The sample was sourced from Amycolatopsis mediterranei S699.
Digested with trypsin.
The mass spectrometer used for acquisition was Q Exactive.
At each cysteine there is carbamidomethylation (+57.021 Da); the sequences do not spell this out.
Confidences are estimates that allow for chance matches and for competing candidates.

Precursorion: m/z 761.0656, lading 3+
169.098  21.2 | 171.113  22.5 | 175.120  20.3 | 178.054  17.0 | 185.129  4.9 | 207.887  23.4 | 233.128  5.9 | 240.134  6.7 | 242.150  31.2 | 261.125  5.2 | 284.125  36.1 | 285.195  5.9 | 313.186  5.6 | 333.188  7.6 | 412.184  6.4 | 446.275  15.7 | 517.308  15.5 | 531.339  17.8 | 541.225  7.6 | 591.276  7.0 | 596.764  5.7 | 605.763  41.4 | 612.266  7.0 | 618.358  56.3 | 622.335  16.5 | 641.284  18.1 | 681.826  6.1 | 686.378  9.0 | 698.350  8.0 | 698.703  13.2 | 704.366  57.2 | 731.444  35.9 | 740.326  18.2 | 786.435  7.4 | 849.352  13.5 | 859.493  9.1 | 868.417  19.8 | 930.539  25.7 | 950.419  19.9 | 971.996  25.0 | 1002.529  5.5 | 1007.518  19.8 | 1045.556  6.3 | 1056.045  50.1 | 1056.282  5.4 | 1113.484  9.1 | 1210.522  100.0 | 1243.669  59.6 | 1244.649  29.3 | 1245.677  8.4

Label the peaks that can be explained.
175.12  y1 +R
333.19  y3 +GT
446.28  y4 +I
517.31  y5 +A
618.36  y6 +T
731.44  y7 +L
859.49  y8 +Q
930.54  y9 +A
1045.56  y10 +D
1243.67  y12 +PT
622.34  y12^2
686.38  y13^2 +K
972.00  y18^2
1007.52  y19^2 +A
1056.05  y20^2 +P
704.37  y20^3
171.11  b2 +AV
242.15  internal-AIG
284.13  internal-PAD
313.19  internal-AQL
412.18  internal-PADQ
541.23  internal-PADQE
612.27  internal-PADQEA

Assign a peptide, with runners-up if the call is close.
AVPADQEAQKPTDAQLTAIGTR
Match probability: 0.99